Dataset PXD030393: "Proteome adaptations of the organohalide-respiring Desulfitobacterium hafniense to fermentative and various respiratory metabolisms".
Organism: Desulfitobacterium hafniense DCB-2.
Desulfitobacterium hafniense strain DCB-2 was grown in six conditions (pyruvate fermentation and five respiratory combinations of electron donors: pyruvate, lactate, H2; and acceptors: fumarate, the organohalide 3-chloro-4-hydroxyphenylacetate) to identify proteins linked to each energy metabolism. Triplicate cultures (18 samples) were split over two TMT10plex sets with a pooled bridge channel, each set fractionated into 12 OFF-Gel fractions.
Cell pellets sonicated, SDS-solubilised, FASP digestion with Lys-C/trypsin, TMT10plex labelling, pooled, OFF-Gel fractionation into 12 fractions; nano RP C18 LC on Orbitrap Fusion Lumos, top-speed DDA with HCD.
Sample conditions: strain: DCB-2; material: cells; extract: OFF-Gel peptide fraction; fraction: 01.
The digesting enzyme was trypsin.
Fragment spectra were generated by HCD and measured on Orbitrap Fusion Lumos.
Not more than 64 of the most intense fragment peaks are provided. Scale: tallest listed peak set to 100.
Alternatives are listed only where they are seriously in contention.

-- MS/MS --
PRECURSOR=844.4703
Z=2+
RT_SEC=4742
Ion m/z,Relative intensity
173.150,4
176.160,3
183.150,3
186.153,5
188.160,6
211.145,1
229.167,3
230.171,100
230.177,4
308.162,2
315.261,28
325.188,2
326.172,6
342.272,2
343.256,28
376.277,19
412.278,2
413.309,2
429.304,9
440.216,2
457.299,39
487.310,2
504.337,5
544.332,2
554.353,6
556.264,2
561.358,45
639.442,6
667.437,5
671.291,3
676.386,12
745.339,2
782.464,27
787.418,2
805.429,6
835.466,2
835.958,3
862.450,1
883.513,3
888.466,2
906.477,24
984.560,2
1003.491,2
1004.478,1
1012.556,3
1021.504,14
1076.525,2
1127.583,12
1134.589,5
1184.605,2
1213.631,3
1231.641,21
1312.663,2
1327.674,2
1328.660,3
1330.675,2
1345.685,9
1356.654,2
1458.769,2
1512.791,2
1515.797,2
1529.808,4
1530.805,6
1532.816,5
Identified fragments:
y1 +K(tmt) 376.277
y2 +Q 504.337
y3 +G 561.358
y4 +D 676.386
y5 +E 805.429
y6 +T 906.477
y7 +D 1021.504
y8 +L 1134.589
y9 +P 1231.641
y10 +N 1345.685
b1 +(tmt)-I 343.256
b2 +N 457.299
b3 +P 554.353
b4 +L 667.437
b5 +D 782.464
b6 +T 883.513
b7 +E 1012.556
b8 +D 1127.583
b9 +G 1184.605
b10 +Q 1312.663
y2-NH3 487.310
y3-NH3 544.332
y5-H2O 787.418
y6-H2O 888.466
y7-H2O 1003.491
y7-NH3 1004.478
y9-H2O 1213.631
y10-H2O 1327.674
y10-NH3 1328.660
a1 315.261
a2 429.304
a4 639.442
a7 984.560
parent-H2O++ 835.466
parent-NH3++ 835.958
int. PL-CO 183.150
int. PL 211.145
int. NPL 325.188
int. PLD 326.172
int. NPLD 440.216
int. PLDTE 556.264
int. PLDTED 671.291
cleaved tag 230.171
Best candidate: (tmt)-INPLDTEDGQK(tmt)
Reliability: 99%
Modifications: a TMT 6/10/11-plex tag on the N-terminus and a TMT 6/10/11-plex tag on K11
Formula: C67[13C]8H124N16[15N]2O25
Monoisotopic mass: 1686.9194 Da
Error: +3.9 ppm
Intensity explained: 88%
Backbone bonds with an ion: 10 of 10
Source protein: Citryl-CoA lyase (Dhaf_4207, B8FTX2)
Position in protein: 68-78
Taxon: Desulfitobacterium hafniense
Neutral mass: 1686.926 Da